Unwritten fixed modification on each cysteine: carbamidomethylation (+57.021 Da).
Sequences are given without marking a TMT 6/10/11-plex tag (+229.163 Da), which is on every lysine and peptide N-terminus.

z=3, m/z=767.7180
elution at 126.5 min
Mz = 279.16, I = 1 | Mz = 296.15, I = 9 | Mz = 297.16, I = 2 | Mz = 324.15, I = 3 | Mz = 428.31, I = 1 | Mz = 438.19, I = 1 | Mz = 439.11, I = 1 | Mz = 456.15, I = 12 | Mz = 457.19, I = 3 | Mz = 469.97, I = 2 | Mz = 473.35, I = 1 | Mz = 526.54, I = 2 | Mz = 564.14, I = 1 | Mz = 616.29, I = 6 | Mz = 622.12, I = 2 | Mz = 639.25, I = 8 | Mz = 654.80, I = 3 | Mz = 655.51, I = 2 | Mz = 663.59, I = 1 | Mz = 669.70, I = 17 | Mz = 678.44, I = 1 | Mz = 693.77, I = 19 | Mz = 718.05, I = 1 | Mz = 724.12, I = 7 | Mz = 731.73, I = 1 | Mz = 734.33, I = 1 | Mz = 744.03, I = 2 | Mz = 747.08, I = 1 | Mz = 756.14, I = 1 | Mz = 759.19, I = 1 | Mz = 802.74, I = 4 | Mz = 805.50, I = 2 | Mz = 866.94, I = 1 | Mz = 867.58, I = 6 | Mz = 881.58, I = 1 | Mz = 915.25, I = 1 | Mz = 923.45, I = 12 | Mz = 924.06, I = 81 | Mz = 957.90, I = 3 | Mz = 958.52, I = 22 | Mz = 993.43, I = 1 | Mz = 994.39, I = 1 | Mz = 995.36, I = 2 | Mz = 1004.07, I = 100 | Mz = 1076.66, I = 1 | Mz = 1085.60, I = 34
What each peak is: 296.15 is y2 | 456.15 is y3 | 469.97 is b7^2 | 526.54 is b8^2 | 654.80 is b10^2 | 802.74 is b13^2 | 923.45 is b15^2 | 457.19 is y3 M+1
Rank 1: VVPENLGLQEGTHELCYN - 90%
Modifications: only the fixed ones
Mass error: +0.5 ppm
Matched intensity: 12%
Backbone bonds with an ion: 6 of 17
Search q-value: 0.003
Protein: Signal recognition particle subunit SRP72 (SRP72, O76094)
Protein positions: 164-181
Organism: Homo sapiens
Observed mass: 2300.132 Da
Residues whose order the peaks leave open: V1-G7, Q9-E10, G11-H13, E14-L15, Y17-N18

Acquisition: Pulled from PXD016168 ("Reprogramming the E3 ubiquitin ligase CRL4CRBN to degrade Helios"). The sample is from Homo sapiens. Protease used: trypsin. Acquired on Orbitrap Fusion Lumos with CID. Fragment masses are of low resolution, good to about 0.5 m/z.